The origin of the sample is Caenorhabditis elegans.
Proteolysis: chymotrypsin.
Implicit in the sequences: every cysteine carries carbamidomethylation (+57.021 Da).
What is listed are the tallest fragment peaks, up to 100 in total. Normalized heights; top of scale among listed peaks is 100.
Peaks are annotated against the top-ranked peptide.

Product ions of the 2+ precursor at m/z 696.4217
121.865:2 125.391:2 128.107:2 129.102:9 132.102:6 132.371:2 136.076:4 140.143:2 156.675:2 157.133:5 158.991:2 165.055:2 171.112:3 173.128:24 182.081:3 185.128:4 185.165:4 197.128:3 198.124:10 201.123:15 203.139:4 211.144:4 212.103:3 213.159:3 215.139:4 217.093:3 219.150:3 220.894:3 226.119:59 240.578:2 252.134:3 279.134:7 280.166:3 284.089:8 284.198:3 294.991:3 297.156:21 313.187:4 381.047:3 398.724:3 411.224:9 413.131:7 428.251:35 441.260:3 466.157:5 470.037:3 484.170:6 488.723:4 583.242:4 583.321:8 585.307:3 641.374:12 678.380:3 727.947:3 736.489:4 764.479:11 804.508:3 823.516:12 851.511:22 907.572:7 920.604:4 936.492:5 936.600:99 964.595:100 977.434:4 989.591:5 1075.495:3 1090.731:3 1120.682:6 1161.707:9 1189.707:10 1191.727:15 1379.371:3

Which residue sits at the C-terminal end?
Leucine or isoleucine (L/I).

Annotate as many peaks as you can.
- 132.102: y1
- 203.139: y2
- 428.251: y4
- 907.572: y8
- 1120.682: y10
- 1191.727: y11
- 201.123: b2
- 641.374: b6
- 851.511: b8
- 964.595: b9
- 1189.707: b11
- 185.128: y2-H2O
- 313.187: y3-H2O
- 411.224: y4-NH3
- 173.128: a2
- 823.516: a8
- 936.600: a9
- 1161.707: a11
- 297.156: int(PQA)
- 441.260: int(ANVR)

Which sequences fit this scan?
SIANVRPLIPQAL
Confidence: secure, 99%
Also possible: -

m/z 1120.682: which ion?
At m/z 1120.682 the ion is y10, which denotes the last 10 residues (NVRPLIPQAL), charge 1+.

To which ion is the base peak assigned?
That's b9 at m/z 964.595, in other words the first 9 residues (SIANVRPLI), charge 1+.